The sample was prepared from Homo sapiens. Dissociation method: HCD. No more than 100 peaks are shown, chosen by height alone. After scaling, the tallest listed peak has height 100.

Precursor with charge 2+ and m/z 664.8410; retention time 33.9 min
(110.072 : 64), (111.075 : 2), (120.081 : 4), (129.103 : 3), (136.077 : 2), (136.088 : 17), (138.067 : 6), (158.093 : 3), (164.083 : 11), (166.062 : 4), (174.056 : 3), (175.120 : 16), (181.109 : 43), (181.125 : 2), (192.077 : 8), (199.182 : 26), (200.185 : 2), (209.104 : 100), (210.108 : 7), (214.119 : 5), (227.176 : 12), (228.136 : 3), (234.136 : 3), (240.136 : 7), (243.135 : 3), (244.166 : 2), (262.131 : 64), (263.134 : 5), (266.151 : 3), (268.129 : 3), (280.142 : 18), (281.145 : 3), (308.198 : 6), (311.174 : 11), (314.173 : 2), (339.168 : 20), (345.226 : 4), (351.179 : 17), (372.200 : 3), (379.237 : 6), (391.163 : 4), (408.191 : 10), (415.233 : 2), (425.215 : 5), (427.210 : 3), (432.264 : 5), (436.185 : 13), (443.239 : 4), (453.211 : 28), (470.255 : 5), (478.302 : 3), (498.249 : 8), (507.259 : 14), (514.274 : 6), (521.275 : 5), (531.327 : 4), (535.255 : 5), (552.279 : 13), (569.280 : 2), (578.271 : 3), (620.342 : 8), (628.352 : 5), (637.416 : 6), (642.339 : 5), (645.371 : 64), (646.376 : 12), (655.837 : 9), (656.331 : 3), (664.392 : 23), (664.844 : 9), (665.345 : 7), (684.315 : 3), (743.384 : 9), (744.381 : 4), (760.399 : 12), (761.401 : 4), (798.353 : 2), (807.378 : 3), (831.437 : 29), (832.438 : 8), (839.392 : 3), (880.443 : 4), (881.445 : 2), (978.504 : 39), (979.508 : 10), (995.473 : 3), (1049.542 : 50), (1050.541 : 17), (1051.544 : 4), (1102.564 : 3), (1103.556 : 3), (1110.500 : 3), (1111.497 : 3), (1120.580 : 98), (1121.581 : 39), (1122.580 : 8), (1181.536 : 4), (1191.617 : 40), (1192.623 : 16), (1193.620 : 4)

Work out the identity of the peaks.
175.12 = y1 +R | 345.23 = y3 +GL | 531.33 = y5 +VS | 645.37 = y6 +N | 760.40 = y7 +D | 831.44 = y8 +A | 978.50 = y9 +F | 1049.54 = y10 +A | 1120.58 = y11 +A | 1191.62 = y12 +A | 209.10 = b2 +HA | 280.14 = b3 +A | 351.18 = b4 +A | 498.25 = b5 +F | 569.28 = b6 +A | 684.32 = b7 +D | 798.35 = b8 +N | 158.09 = y1-NH3 | 415.23 = y4-NH3 | 1102.56 = y11-H2O | 552.28 = y11-NH3++ | 262.13 = b3-H2O | 181.11 = a2 | 470.26 = a5 | 655.84 = p-H2O++ | 664.84 = p++ | 214.12 = int(NV) | 110.07 = H immonium | 120.08 = F immonium | 111.08 = H immonium 13C | 210.11 = b2 13C | 263.13 = b3-H2O 13C | 281.15 = b3 13C | 646.38 = y6 13C | 665.35 = p++ 13C | 761.40 = y7 13C | 832.44 = y8 13C | 979.51 = y9 13C | 1050.54 = y10 13C | 1051.54 = y10 13C2 | 1121.58 = y11 13C | 1122.58 = y11 13C2 | 1192.62 = y12 13C | 1193.62 = y12 13C2

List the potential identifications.
HAAAFADNVSGLR
Confidence: 99%

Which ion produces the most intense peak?
The peak at m/z 209.104 belongs to b2, i.e. the first 2 residues (HA), charge 1+.

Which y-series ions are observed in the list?
y1, y3, y5, y6, y7, y8, y9, y10, y11 and y12.